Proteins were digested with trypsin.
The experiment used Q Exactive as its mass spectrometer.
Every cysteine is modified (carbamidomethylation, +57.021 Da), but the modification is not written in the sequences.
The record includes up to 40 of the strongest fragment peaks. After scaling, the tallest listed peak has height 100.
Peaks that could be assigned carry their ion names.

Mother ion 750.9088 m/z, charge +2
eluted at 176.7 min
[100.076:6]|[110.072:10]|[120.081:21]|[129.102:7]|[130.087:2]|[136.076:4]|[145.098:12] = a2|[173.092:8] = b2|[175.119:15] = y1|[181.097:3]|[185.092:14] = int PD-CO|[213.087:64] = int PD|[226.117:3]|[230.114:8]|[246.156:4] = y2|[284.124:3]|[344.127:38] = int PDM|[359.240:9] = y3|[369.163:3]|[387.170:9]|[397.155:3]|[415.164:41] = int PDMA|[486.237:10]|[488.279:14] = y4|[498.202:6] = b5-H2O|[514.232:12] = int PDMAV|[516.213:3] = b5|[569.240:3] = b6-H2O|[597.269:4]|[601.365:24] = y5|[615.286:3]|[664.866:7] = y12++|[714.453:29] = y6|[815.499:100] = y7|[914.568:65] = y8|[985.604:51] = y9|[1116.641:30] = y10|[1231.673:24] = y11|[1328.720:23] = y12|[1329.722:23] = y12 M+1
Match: ATPDMAVTLLEIAR - 99%
Modifications: none
Formula: C65H113N17O21S
Error: +0.9 ppm
Explained intensity: 86%
Bond coverage: 12 of 13
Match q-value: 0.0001
Measured neutral mass: 1499.803 Da